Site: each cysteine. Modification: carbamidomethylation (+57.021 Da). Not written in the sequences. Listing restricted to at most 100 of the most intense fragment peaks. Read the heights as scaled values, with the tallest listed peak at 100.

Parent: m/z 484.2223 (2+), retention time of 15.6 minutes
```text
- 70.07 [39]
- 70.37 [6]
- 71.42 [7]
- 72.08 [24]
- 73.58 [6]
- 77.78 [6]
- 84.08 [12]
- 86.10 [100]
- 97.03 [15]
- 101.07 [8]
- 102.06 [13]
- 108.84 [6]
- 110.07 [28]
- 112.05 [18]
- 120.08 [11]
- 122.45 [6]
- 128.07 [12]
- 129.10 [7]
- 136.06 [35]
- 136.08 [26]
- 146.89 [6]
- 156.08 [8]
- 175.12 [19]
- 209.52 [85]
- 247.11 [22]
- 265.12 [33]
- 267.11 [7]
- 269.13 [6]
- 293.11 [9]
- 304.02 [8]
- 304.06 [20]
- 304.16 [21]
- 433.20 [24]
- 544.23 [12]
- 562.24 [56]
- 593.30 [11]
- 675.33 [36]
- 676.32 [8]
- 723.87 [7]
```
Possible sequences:
1. EYIEEER | 99%
Mods: none
Mass error: +0.6 ppm
Intensity explained: 45%
Cleavages seen: 5 of 6
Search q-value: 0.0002
Source protein: Reactive oxygen species modulator 1 (TGME49_316140, A0A125YU08)
Location: 122-128
Organism: Toxoplasma gondii
Identified fragments:
86.10 imm. L/I
562.24 y4+
675.33 y5+
265.12 a2+
136.08 imm. Y
433.20 y3+
304.16 y2+
175.12 y1+
102.06 a1+
544.23 y4-H2O+
293.11 b2+

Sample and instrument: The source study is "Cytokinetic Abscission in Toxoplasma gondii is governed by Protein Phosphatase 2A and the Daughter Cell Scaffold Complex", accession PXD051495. Species: Toxoplasma gondii. Cleavage enzyme: trypsin. Measurements were performed with Q Exactive HF as the instrument.